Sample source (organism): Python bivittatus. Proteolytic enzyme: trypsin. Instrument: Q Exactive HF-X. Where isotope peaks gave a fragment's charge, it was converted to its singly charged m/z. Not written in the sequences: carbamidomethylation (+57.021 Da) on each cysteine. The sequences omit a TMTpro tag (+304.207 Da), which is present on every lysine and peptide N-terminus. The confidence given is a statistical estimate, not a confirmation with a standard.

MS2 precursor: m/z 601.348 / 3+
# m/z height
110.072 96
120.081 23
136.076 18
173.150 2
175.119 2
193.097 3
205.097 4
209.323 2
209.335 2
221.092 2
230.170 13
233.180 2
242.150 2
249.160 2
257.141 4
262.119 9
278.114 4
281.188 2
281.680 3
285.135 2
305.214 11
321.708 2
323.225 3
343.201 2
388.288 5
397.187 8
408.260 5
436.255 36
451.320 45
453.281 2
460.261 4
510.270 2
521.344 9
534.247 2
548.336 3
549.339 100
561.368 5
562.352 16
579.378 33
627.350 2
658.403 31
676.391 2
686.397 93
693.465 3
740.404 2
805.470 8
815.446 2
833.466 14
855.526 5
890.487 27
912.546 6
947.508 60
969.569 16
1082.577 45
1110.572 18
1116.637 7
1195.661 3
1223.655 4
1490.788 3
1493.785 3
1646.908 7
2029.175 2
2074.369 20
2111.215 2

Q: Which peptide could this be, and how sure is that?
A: MLHFGGYLQK [99%]

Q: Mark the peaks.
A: 110.072 [H immonium] | 120.081 [F immonium] | 136.076 [Y immonium] | 193.097 [GY-CO internal] | 205.097 [FG internal] | 221.092 [GY internal] | 242.150 [LQ internal] | 257.141 [HF-CO internal] | 262.119 [FGG internal] | 278.114 [GGY internal] | 281.680 [y2-NH3++] | 285.135 [HF internal] | 305.214 [whole tag] | 408.260 [a1] | 436.255 [b1] | 451.320 [y1] | 521.344 [a2] | 549.339 [b2] | 561.368 [y2-H2O] | 562.352 [y2-NH3] | 579.378 [y2] | 627.350 [y8++] | 658.403 [a3] | 686.397 [b3] | 805.470 [a4] | 833.466 [b4] | 855.526 [y4] | 890.487 [b5] | 912.546 [y5] | 947.508 [b6] | 969.569 [y6] | 1082.577 [a7] | 1110.572 [b7] | 1116.637 [y7] | 1195.661 [a8] | 1223.655 [b8]